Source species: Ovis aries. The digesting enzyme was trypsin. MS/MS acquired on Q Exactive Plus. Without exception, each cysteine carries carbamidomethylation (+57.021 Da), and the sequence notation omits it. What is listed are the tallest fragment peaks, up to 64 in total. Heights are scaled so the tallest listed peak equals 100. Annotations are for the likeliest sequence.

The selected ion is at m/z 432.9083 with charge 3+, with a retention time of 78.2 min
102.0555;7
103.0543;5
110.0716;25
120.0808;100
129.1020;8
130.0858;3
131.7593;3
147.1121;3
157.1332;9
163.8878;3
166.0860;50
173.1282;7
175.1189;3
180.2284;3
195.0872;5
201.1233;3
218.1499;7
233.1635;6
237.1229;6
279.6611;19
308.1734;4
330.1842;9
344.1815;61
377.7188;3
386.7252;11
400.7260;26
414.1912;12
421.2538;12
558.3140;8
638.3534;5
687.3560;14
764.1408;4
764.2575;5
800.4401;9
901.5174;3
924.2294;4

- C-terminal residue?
  Phenylalanine, i.e. F.

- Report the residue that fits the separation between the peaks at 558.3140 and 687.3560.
  It works out to 129.0420, which fits glutamate (E) (residue mass 129.0426).

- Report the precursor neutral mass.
  It is 1295.703 Da, since (m/z − 1.00728) × 3 gives that value.

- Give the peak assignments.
  y1 +F at 166.0860; y2 +A at 237.1229; b2 +HG at 195.0872; b3 +L at 308.1734; b4 +I at 421.2538; b5 +H at 558.3140; b5++ at 279.6611; b6 +E at 687.3560; b6++ at 344.1815; b7 +L at 800.4401; b7++ at 400.7260; imm. E at 102.0555; imm. H at 110.0716; imm. F at 120.0808

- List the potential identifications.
  1) HGLIHELFIAF (firm, 99%)

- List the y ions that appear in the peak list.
  y1 and y2.

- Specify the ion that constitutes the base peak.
  Ion imm. F is the peak at m/z 120.0808: the immonium ion of phenylalanine.